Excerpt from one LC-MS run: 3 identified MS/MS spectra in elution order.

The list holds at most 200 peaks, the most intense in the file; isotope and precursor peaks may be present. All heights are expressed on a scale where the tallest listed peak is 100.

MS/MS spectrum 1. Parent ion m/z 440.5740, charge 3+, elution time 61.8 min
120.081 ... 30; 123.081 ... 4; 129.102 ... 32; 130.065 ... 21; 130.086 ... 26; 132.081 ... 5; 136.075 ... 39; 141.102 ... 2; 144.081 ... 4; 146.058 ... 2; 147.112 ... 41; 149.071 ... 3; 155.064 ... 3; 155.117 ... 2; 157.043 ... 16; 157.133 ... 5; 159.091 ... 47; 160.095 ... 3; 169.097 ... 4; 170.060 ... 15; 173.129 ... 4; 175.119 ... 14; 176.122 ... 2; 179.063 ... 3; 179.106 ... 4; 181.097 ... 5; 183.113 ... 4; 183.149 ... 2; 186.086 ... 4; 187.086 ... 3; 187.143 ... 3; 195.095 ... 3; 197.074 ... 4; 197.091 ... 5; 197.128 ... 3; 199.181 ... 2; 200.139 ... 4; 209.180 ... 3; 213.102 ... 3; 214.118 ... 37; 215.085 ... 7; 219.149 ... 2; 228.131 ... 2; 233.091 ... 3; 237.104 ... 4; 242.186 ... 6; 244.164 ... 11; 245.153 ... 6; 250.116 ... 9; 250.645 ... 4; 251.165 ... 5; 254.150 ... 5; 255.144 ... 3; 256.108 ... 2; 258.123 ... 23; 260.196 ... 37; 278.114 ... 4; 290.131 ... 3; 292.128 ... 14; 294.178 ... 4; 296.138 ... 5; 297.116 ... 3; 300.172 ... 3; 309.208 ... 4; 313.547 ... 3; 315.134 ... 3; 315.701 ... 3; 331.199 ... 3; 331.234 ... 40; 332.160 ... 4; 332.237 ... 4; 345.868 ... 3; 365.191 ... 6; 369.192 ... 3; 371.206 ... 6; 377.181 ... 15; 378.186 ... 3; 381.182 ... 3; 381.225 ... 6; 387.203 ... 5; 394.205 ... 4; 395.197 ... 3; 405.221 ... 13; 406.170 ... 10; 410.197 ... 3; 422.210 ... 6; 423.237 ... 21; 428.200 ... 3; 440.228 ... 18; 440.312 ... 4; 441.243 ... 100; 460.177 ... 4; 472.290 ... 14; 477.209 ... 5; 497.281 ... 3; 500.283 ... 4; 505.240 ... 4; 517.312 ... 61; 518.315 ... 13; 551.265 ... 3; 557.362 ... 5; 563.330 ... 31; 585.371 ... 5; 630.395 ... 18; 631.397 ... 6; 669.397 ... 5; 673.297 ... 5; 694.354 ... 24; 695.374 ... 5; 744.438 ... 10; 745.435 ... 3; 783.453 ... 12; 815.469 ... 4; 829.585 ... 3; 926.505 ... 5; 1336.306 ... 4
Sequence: VNYQANIWALK
Probability correct: 99%
Could also be: none in contention
Formula: C62H94N16O16
Matched intensity: 49%
Bond coverage: 9 of 10
Protein match: S-methyl-5'-thioadenosine phosphorylase (MTAP, Q13126)
Protein's organism: Homo sapiens
Neutral mass: 1318.700 Da
Order not fixed by the main ion series: V1-N2
Marked peaks: 147.112 [y1], 260.196 [y2], 331.234 [y3], 517.312 [y4], 630.395 [y5], 315.701 [y5(2+)], 744.438 [y6], 815.469 [y7], 214.118 [b2], 377.181 [b3], 505.240 [b4], 129.102 [y1-H2O], 130.086 [y1-NH3], 242.186 [y2-H2O], 500.283 [y4-NH3], 250.645 [y4-NH3(2+)], 926.505 [y8-NH3], 197.091 [b2-NH3], 673.297 [b6-NH3], 186.086 [internal AN], 250.116 [internal NY-CO], 258.123 [internal WA], 278.114 [internal NY], 292.128 [internal YQ], 300.172 [internal IW], 371.206 [internal IWA], 406.170 [internal NYQ], 477.209 [internal NYQA], 136.075 [imm. Y], 159.091 [imm. W], 160.095 [imm. W M+1], 332.237 [y3 M+1], 378.186 [b3 M+1], 518.315 [y4 M+1], 631.397 [y5 M+1], 745.435 [y6 M+1]

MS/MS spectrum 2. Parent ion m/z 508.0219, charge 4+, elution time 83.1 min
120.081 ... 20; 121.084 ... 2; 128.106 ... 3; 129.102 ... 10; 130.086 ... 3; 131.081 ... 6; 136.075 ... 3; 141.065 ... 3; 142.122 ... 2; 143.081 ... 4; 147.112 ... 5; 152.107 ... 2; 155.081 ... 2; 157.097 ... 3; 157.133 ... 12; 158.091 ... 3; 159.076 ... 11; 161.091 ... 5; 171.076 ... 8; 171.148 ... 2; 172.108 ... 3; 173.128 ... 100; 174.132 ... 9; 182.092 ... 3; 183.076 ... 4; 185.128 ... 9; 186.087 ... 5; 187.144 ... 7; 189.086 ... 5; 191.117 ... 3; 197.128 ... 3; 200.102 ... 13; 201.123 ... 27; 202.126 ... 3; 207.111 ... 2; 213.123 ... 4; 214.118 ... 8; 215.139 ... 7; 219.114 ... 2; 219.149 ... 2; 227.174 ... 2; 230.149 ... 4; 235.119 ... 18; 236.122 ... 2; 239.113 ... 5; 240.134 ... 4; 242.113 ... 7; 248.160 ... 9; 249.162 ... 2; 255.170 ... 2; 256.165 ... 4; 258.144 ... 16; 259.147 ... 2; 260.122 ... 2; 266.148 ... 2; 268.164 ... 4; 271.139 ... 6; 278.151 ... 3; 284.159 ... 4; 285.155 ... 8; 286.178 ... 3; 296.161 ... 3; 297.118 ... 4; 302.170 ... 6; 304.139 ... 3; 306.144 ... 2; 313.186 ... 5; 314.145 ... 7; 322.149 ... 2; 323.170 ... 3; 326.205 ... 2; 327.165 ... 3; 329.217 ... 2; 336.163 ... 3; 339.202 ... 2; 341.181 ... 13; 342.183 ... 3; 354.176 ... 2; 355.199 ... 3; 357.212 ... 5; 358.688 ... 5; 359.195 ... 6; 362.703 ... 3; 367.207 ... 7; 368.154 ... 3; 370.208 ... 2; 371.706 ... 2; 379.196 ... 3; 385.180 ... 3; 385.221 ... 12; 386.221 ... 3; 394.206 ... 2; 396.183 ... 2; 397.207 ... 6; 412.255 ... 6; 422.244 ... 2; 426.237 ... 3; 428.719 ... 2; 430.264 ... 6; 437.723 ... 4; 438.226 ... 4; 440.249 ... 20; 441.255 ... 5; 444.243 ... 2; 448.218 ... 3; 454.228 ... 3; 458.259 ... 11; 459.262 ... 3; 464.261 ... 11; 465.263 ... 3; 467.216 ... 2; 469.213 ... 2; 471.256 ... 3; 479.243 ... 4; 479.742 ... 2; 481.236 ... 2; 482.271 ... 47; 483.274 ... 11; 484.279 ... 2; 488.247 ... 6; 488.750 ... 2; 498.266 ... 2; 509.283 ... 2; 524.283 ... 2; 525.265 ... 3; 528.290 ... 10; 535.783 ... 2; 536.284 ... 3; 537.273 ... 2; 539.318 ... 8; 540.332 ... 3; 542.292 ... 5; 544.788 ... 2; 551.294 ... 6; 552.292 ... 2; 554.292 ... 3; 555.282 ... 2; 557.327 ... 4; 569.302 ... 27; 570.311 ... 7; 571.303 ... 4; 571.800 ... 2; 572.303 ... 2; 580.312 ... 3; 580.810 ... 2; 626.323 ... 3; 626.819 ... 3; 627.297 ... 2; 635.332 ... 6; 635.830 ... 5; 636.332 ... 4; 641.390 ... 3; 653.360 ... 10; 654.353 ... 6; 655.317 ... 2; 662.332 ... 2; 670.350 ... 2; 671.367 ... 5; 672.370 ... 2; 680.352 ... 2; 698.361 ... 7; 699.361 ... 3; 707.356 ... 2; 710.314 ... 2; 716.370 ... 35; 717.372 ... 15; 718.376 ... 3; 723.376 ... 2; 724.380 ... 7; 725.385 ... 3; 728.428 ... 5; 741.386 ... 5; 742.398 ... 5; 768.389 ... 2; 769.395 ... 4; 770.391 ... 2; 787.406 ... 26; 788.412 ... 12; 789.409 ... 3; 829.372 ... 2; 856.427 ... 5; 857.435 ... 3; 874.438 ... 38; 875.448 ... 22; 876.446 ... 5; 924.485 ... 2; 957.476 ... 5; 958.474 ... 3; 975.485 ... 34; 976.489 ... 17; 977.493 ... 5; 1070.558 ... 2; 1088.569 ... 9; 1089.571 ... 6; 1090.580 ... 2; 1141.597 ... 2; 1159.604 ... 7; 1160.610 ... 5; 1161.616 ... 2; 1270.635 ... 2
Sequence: SLTGVVNAQALTSAFSPHTK
Probability correct: 99%
Could also be: none in contention
Formula: C89H145N25O29
Matched intensity: 82%
Bond coverage: 17 of 19
Protein match: D-3-phosphoglycerate dehydrogenase (PHGDH, O43175)
Protein's organism: Homo sapiens
Neutral mass: 2028.058 Da
Order not fixed by the main ion series: S1-L2, A8-Q9
Marked peaks: 147.112 [y1], 248.160 [y2], 385.221 [y3], 482.271 [y4], 569.302 [y5], 285.155 [y5(2+)], 716.370 [y6], 358.688 [y6(2+)], 787.406 [y7], 394.206 [y7(2+)], 874.438 [y8], 437.723 [y8(2+)], 975.485 [y9], 488.247 [y9(2+)], 1088.569 [y10], 544.788 [y10(2+)], 1159.604 [y11], 580.312 [y11(2+)], 201.123 [b2], 302.170 [b3], 359.195 [b4], 458.259 [b5], 557.327 [b6], 671.367 [b7], 129.102 [y1-H2O], 130.086 [y1-NH3], 230.149 [y2-H2O], 367.207 [y3-H2O], 464.261 [y4-H2O], 551.294 [y5-H2O], 698.361 [y6-H2O], 769.395 [y7-H2O], 856.427 [y8-H2O], 428.719 [y8-H2O(2+)], 957.476 [y9-H2O], 479.243 [y9-H2O(2+)], 1070.558 [y10-H2O], 535.783 [y10-H2O(2+)], 1141.597 [y11-H2O], 571.303 [y11-H2O(2+)], 1270.635 [y12-NH3], 635.332 [y12-H2O(2+)], 284.159 [b3-H2O], 341.181 [b4-H2O], 440.249 [b5-H2O], 539.318 [b6-H2O], 653.360 [b7-H2O], 173.128 [a2], 430.264 [a5], 131.081 [internal TG-CO], 141.065 [internal TG-H2O], 157.097 [internal GV], 157.133 [internal AL-CO], 158.091 [internal NA-CO], 159.076 [internal TG], 161.091 [internal TS-CO], 171.076 [internal TS-H2O], 172.108 [internal AQ-CO], 185.128 [internal AL], 186.087 [internal NA], 187.144 [internal LT-CO], 189.086 [internal TS], 191.117 [internal AF-CO], 197.128 [internal LT-H2O], 200.102 [internal AQ], 214.118 [internal VN], 215.139 [internal LT], 219.114 [internal AF], 235.119 [internal PH], 239.113 [internal HT], 240.134 [internal TGV-H2O], 242.113 [internal TSA-H2O], 256.165 [internal GVV], 258.144 [internal TGV], 260.122 [internal TSA], 271.139 [internal AQA], 304.139 [internal SPH-H2O], 306.144 [internal SAF], 313.186 [internal VVN], 314.145 [internal NAQ], 322.149 [internal SPH], 336.163 [internal PHT], 357.212 [internal TGVV], 370.208 [internal GVVN], 385.180 [internal NAQA], 120.081 [imm. F], 121.084 [imm. F M+1], 174.132 [a2 M+1], 202.126 [b2 M+1], 236.122 [internal PH M+1], 249.162 [y2 M+1], 259.147 [internal TGV M+1], 342.183 [b4-H2O M+1], 386.221 [y3 M+1], 438.226 [y8(2+) M+1], 441.255 [b5-H2O M+1], 459.262 [b5 M+1], 465.263 [y4-H2O M+1], 479.742 [y9-H2O(2+) M+1], 483.274 [y4 M+1], 484.279 [y4 M+2], 488.750 [y9(2+) M+1], 536.284 [y10-H2O(2+) M+1], 571.800 [y11-H2O(2+) M+1], 572.303 [y11-H2O(2+) M+2], 580.810 [y11(2+) M+1], 635.830 [y12-H2O(2+) M+1], 636.332 [y12-H2O(2+) M+2], 672.370 [b7 M+1], 699.361 [y6-H2O M+1], 717.372 [y6 M+1], 718.376 [y6 M+2], 788.412 [y7 M+1], 789.409 [y7 M+2], 857.435 [y8-H2O M+1], 875.448 [y8 M+1], 876.446 [y8 M+2], 958.474 [y9-H2O M+1], 976.489 [y9 M+1], 977.493 [y9 M+2], 1089.571 [y10 M+1], 1090.580 [y10 M+2], 1160.610 [y11 M+1], 1161.616 [y11 M+2]

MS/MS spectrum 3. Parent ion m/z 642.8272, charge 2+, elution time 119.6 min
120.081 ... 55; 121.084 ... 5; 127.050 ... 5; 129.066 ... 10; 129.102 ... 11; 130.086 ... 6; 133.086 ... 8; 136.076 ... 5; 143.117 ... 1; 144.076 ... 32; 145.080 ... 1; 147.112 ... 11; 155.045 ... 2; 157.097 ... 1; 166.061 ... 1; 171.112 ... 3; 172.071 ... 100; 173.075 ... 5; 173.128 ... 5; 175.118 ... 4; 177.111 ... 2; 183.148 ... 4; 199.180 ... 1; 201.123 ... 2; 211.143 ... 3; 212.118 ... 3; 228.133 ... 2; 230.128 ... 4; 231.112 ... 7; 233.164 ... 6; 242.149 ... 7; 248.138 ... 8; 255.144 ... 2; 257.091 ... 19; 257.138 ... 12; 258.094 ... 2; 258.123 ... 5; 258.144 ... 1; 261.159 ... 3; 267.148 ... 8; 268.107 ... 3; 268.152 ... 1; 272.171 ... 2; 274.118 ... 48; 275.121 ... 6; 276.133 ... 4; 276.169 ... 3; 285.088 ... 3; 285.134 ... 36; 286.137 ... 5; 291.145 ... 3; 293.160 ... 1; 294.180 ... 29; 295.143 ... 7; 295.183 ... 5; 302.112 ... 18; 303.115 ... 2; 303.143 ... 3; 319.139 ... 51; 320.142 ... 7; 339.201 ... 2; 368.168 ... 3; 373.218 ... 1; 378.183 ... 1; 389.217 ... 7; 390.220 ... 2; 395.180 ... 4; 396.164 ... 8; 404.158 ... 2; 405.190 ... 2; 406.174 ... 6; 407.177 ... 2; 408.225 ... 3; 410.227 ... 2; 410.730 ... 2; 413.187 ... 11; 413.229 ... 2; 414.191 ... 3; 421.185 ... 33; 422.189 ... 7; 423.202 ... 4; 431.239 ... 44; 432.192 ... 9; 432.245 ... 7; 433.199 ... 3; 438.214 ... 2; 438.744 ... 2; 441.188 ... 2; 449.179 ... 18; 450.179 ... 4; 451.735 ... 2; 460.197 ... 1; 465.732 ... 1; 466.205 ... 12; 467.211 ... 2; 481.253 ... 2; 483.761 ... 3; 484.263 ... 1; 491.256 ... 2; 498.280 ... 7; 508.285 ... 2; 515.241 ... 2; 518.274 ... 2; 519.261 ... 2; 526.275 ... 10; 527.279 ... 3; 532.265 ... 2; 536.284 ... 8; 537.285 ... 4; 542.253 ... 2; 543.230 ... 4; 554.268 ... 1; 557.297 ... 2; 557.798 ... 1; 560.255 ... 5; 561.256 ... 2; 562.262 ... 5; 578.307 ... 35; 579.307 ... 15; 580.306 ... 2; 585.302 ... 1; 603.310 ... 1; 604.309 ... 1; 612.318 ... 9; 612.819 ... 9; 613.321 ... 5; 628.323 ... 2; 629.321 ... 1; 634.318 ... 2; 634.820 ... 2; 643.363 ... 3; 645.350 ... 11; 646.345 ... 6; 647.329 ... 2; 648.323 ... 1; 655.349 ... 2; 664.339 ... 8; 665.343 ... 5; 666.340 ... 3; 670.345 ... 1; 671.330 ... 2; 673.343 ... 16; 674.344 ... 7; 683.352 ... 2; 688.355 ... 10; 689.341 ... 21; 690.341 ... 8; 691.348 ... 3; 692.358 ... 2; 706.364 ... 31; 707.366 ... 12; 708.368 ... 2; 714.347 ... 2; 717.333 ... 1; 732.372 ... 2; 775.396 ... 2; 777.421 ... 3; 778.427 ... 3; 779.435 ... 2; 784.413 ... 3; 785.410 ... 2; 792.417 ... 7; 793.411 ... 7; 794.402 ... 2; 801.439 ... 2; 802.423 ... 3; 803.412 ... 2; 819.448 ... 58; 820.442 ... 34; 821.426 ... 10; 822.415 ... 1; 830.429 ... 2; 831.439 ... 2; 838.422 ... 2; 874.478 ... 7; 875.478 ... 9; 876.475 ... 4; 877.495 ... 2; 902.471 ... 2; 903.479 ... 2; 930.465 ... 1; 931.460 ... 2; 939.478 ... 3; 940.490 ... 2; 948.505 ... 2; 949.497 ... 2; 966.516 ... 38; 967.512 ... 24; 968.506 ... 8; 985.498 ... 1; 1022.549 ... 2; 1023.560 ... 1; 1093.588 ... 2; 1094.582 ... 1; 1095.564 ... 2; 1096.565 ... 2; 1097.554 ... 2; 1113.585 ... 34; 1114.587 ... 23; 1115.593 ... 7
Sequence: [Carbamyl]-QFFLQFHFK
Probability correct: 99%
Could also be: none in contention
Formula: C65H85N15O13
Matched intensity: 62%
Bond coverage: 8 of 8
Protein match: Splicing factor 3A subunit 2 (SF3A2, Q15428)
Protein's organism: Homo sapiens
Neutral mass: 1283.640 Da
Order not fixed by the main ion series: none
Marked peaks: 147.112 [y1], 294.180 [y2], 431.239 [y3], 578.307 [y4], 706.364 [y5], 819.448 [y6], 410.227 [y6(2+)], 966.516 [y7], 483.761 [y7(2+)], 1113.585 [y8], 557.297 [y8(2+)], 172.071 [b1], 319.139 [b2], 466.205 [b3], 129.102 [y1-H2O], 130.086 [y1-NH3], 276.169 [y2-H2O], 413.229 [y3-H2O], 802.423 [y6-NH3], 949.497 [y7-NH3], 302.112 [b2-NH3], 449.179 [b3-NH3], 562.262 [b4-NH3], 689.341 [b5-H2O], 144.076 [a1], 291.145 [a2], 438.214 [a3], 634.318 [precursor-NH3(2+)], 233.164 [internal FL-CO], 242.149 [internal LQ], 248.138 [internal QF-CO], 257.138 [internal FH-CO], 261.159 [internal FL], 267.148 [internal FF-CO], 276.133 [internal QF], 285.134 [internal FH], 295.143 [internal FF], 389.217 [internal FLQ], 408.225 [internal FFL], 526.275 [internal LQFH], 536.284 [internal FFLQ], 120.081 [imm. F], 121.084 [imm. F M+1], 145.080 [a1 M+1], 173.075 [b1 M+1], 258.144 [internal FH-CO M+1], 268.152 [internal FF-CO M+1], 286.137 [internal FH M+1], 295.183 [y2 M+1], 303.115 [b2-NH3 M+1], 320.142 [b2 M+1], 390.220 [internal FLQ M+1], 410.730 [y6(2+) M+1], 432.245 [y3 M+1], 450.179 [b3-NH3 M+1], 467.211 [b3 M+1], 484.263 [y7(2+) M+1], 527.279 [internal LQFH M+1], 537.285 [internal FFLQ M+1], 557.798 [y8(2+) M+1], 579.307 [y4 M+1], 580.306 [y4 M+2], 634.820 [precursor-NH3(2+) M+1], 690.341 [b5-H2O M+1], 691.348 [b5-H2O M+2], 707.366 [y5 M+1], 708.368 [y5 M+2], 967.512 [y7 M+1], 1114.587 [y8 M+1], 1115.593 [y8 M+2]

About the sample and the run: The sample is from Homo sapiens. The sample: run type: fraction series; strain: HEK293; material: cells; dose: 1 mg peptide; fraction: 06. The peptides result from digestion with trypsin. The technique used to fragment the peptides was HCD.